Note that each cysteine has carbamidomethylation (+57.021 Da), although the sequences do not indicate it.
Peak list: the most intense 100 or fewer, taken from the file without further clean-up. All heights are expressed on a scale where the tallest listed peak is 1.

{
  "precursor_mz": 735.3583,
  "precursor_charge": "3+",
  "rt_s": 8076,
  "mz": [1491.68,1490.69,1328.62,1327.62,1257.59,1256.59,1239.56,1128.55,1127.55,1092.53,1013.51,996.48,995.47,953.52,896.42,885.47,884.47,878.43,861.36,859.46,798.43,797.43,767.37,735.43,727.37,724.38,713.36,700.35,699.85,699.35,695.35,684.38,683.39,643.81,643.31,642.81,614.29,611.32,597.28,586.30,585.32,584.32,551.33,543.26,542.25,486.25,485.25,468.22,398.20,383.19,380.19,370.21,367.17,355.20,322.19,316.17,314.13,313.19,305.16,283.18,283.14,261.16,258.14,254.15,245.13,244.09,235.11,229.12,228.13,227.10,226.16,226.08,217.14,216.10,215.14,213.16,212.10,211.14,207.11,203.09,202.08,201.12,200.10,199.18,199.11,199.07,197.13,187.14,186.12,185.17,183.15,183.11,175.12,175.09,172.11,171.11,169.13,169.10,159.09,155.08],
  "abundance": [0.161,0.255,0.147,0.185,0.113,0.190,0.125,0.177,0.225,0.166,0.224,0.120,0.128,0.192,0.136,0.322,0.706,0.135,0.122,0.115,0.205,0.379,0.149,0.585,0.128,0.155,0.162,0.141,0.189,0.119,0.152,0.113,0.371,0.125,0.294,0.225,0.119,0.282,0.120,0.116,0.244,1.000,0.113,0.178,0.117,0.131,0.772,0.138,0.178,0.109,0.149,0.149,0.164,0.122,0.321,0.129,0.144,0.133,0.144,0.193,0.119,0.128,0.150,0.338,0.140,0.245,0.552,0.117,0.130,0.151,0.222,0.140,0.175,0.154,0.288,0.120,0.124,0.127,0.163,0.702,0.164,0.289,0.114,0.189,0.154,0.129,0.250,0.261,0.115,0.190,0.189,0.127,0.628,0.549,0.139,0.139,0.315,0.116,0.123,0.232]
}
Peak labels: 186.12 -> y2-H2O+ | 367.17 -> b4+ | 398.20 -> b8++ | 597.28 -> y5+ | 767.37 -> y7+ | 896.42 -> y8+ | 1092.53 -> y10+
Best candidate: ASHALVESSETPVEGLFDMGK
Estimated probability: 90%
Elemental formula: C95H150N24O34S
Error: +2.9 ppm
Cleavages seen: 6 of 20
Source protein: Biogenesis of lysosome-related organelles complex 1 subunit 5 (mutd-1, Q18446)
Protein's organism: Caenorhabditis elegans
Neutral mass: 2203.053 Da
Order not fixed by the main ion series: A1-A4, L5-S8, S9-T11, P12-V13, G15-L16, F17-K21
Probable second peptide in the scan: AMLSGPGVYAENESNVVYFR (3+, m/z 735.02): 175.12 -> y1+ | 203.09 -> b2+ | 316.17 -> b3+ | 322.19 -> y2+ | 485.25 -> y3+ | 584.32 -> y4+ | 614.29 -> b7+ | 683.39 -> y5+ | 713.36 -> b8+ | 797.43 -> y6+ | 884.47 -> y7+ | 1013.51 -> y8+ | 1127.55 -> y9+ | 1256.59 -> y10+ | 1327.62 -> y11+ | 1490.69 -> y12+

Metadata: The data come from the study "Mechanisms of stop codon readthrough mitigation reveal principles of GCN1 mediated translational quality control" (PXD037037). Organisms in this study: Caenorhabditis elegans and Homo sapiens. The peptides result from digestion with trypsin. Data were collected with HCD fragmentation on Q Exactive HF.